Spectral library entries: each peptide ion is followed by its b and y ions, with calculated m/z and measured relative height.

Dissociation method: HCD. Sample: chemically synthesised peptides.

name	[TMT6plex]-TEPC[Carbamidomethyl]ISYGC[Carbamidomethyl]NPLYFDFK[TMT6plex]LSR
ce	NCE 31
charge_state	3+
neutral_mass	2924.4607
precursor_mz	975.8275
# m/z | Intensität | Zuordnung
175.119 | 17 | y1
331.218 | 17 | b1
375.235 | 6 | y3
440.284 | 100 | y5++
460.260 | 79 | b2
497.798 | 5 | y6++
571.332 | 8 | y7++
652.864 | 11 | y8++
717.344 | 21 | b4
732.493 | 6 | y4
757.932 | 51 | y10++
814.954 | 11 | y11++
830.428 | 35 | b5
879.561 | 22 | y5
917.460 | 37 | b6
923.480 | 23 | y13++
994.588 | 13 | y6
1005.011 | 18 | y14++
1048.527 | 17 | y15++
1080.523 | 18 | b7
1105.069 | 7 | y16++
1137.545 | 18 | b8
1141.657 | 37 | y7
1233.611 | 75 | y18++
1297.575 | 12 | b9
1304.720 | 36 | y8
1411.618 | 34 | b10
1417.804 | 6 | y9
1514.857 | 33 | y10
END

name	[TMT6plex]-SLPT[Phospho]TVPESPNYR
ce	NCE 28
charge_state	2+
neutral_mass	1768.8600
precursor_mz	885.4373
# m/z | Intensität | Zuordnung
175.119 | 12 | y1
317.202 | 34 | b1
430.286 | 100 | b2
549.278 | 10 | y4
636.310 | 39 | y5
862.405 | 81 | y7
908.469 | 11 | b6
961.474 | 10 | y8
1062.521 | 26 | y9
1134.565 | 3 | b8
1340.588 | 6 | y11
END

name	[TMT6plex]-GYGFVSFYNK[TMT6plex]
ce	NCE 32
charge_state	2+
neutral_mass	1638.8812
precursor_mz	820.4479
# m/z | Intensität | Zuordnung
287.192 | 42 | b1
376.276 | 74 | y1
450.255 | 38 | b2
490.319 | 52 | y2
507.276 | 36 | b3
653.382 | 55 | y3
654.345 | 91 | b4
753.413 | 76 | b5
800.450 | 36 | y4
840.445 | 55 | b6
887.482 | 100 | y5
986.551 | 37 | y6
987.514 | 42 | b7
1133.619 | 14 | y7
1150.577 | 28 | b8
1190.641 | 37 | y8
1264.620 | 24 | b9
1353.704 | 15 | y9
END

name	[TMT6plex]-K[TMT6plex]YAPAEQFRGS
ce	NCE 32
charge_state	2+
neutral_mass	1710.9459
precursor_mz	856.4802
# m/z | Intensität | Zuordnung
106.050 | 4 | y1
319.172 | 10 | y3
466.241 | 8 | y4
495.313 | 11 | b5++
559.834 | 27 | b6++
587.428 | 95 | b1
594.299 | 65 | y5
623.863 | 61 | b7++
697.398 | 35 | b8++
750.491 | 49 | b2
775.448 | 100 | b9++
803.959 | 45 | b10++
821.529 | 69 | b3
891.432 | 66 | y8
962.469 | 32 | y9
989.618 | 12 | b5
1118.661 | 47 | b6
1125.532 | 62 | y10
1246.720 | 15 | b7
END

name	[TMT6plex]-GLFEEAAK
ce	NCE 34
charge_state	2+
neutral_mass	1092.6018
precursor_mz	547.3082
# m/z | Intensität | Zuordnung
147.113 | 52 | y1
218.150 | 42 | y2
289.187 | 23 | y3
400.276 | 14 | b2
418.230 | 7 | y4
676.387 | 50 | b4
805.429 | 100 | b5
876.466 | 70 | b6
947.504 | 42 | b7
END

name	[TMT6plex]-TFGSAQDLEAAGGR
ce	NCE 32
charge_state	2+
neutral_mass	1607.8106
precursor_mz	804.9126
# m/z | Intensität | Zuordnung
175.119 | 25 | y1
289.162 | 12 | y3
331.218 | 56 | b1
360.199 | 12 | y4
431.236 | 56 | y5
478.286 | 25 | b2
535.308 | 12 | b3
560.279 | 6 | y6
622.340 | 19 | b4
673.363 | 100 | y7
693.377 | 19 | b5
788.390 | 12 | y8
821.435 | 12 | b6
916.448 | 6 | y9
936.462 | 69 | b7
987.485 | 6 | y10
1049.547 | 12 | b8
1074.517 | 6 | y11
1131.539 | 19 | y12
1178.589 | 19 | b9
1249.626 | 6 | b10
1278.607 | 25 | y13
1434.706 | 6 | b13
END

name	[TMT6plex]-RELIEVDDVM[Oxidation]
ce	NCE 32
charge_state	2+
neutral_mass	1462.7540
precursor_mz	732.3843
# m/z | Intensität | Zuordnung
166.053 | 16 | y1
265.122 | 3 | y2
386.271 | 1 | b1
435.766 | 8 | b5++
485.300 | 4 | b6++
515.314 | 1 | b2
542.814 | 23 | b7++
600.327 | 100 | b8++
628.398 | 2 | b3
649.861 | 18 | b9++
741.482 | 3 | b4
870.525 | 6 | b5
969.593 | 2 | b6
1084.620 | 5 | b7
1199.647 | 19 | b8
1298.715 | 4 | b9
END

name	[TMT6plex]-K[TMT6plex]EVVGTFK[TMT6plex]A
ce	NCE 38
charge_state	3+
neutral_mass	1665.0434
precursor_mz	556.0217
# m/z | Intensität | Zuordnung
294.218 | 9 | b1++
358.739 | 100 | b2++
408.273 | 81 | b3++
447.313 | 22 | y2
457.807 | 51 | b4++
475.797 | 18 | y7++
486.318 | 22 | b5++
536.842 | 24 | b6++
587.428 | 3 | b1
594.381 | 23 | y3
610.376 | 11 | b7++
695.429 | 12 | y4
716.471 | 7 | b2
752.450 | 55 | y5
815.539 | 7 | b3
851.519 | 30 | y6
914.608 | 5 | b4
950.587 | 9 | y7
971.629 | 4 | b5
1072.677 | 4 | b6
1079.630 | 5 | y8
1219.745 | 4 | b7
END

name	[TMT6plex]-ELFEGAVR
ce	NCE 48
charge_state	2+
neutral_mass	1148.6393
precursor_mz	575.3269
# m/z | Intensität | Zuordnung
175.119 | 100 | y1
274.187 | 7 | y2
345.224 | 4 | y3
359.213 | 78 | b1
402.246 | 41 | y4
472.297 | 56 | b2
531.289 | 5 | y5
619.365 | 30 | b3
678.357 | 5 | y6
748.408 | 19 | b4
791.441 | 9 | y7
805.429 | 29 | b5
876.466 | 4 | b6
END

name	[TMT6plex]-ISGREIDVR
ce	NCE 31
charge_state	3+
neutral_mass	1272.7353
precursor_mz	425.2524
# m/z | Intensität | Zuordnung
175.119 | 8 | y1
274.187 | 64 | y2
322.208 | 5 | b4++
343.254 | 2 | b1
386.729 | 4 | b5++
389.214 | 3 | y3
430.286 | 2 | b2
443.271 | 2 | b6++
466.251 | 1 | y8++
487.308 | 2 | b3
500.785 | 100 | b7++
502.298 | 2 | y4
550.319 | 3 | b8++
631.341 | 2 | y5
END